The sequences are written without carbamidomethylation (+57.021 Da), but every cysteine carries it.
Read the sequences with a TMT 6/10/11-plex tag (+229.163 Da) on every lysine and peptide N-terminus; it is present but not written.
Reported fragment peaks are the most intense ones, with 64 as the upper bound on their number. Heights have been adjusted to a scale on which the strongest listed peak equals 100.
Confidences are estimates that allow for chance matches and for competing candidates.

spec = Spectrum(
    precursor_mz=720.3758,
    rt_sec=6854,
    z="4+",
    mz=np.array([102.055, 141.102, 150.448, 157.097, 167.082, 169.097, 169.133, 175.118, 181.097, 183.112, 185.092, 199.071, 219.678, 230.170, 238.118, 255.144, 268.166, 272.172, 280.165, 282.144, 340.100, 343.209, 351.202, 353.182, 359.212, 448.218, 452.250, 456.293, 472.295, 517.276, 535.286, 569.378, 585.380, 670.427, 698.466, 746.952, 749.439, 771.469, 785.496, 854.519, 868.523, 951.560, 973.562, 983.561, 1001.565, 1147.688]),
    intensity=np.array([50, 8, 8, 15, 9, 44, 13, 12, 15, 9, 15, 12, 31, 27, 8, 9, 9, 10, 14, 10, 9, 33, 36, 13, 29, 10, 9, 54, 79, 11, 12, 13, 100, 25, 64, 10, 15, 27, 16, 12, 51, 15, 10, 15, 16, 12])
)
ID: ELILSSEPS(+79.97)PAVTPVT(+79.97)PTTLIAPR
Chance of being right: 50%
Other candidates: ELILSSEPSPAVT(+79.97)PVT(+79.97)PTTLIAPR, probability 40%
Protein: Sorting nexin-2 (Snx2, Q9CWK8)
Organism: Mus musculus
Observed mass: 2877.474 Da
Peaks accounted for for the leading candidate:
mz,ion
175.118,y1
272.172,y2
343.209,y3
456.293,y4
569.378,y5
670.427,y6
771.469,y7
868.523,y8
359.212,b1
472.295,b2
585.380,b3
698.466,b4
785.496,b5
1001.565,b7
255.144,y2-NH3
951.560,y9-H3PO4
1147.688,y11-H3PO4
854.519,b6-H2O
983.561,b7-H2O
141.102,internal PA-CO
169.097,internal PA
268.166,internal PAV
102.055,immonium E
230.170,intact tag

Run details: Sample from Mus musculus. Recorded for this sample: method: TMT labelled, phosphopeptide enrichment, LC-MS/MS. enzyme=trypsin. Fragmentation was carried out by HCD.